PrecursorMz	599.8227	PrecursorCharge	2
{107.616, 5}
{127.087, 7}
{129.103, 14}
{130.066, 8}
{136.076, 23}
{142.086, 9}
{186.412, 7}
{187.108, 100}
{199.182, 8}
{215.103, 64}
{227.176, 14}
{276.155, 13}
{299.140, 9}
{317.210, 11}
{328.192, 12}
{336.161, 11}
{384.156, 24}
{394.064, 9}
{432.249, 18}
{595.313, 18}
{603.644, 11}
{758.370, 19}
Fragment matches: 187.11 is a2, 215.10 is b2, 384.16 is internal-YYG, 136.08 is immonium Y, 758.37 is y6, 595.31 is y5, 432.25 is y4, 227.18 is internal-LL, 129.10 is y1-H2O, 276.16 is y2, 328.19 is b3, 199.18 is internal-LL-CO
Peptide call: DVLLYYGVEK (prob. 99%)
Matched intensity: 79%; Measured neutral mass: 1197.631 Da; Stretches of unproven order: D1-V2, G7-V8, E9-K10

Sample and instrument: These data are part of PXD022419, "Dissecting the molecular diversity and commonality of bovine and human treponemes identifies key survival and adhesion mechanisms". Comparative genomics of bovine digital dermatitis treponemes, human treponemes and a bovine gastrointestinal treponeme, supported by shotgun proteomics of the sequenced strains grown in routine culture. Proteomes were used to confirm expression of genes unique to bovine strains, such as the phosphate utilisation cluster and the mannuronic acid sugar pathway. Cell pellets lysed in SDS/DTT with heating and sonication, FASP digestion with trypsin, desalted; nanoLC on a 50 cm C18 column with a 90 min gradient; Q Exactive data-dependent top-10 HCD. Sample conditions: material: cell pellet. Enzyme used for proteolysis: trypsin. Acquisition instrument: Q Exactive.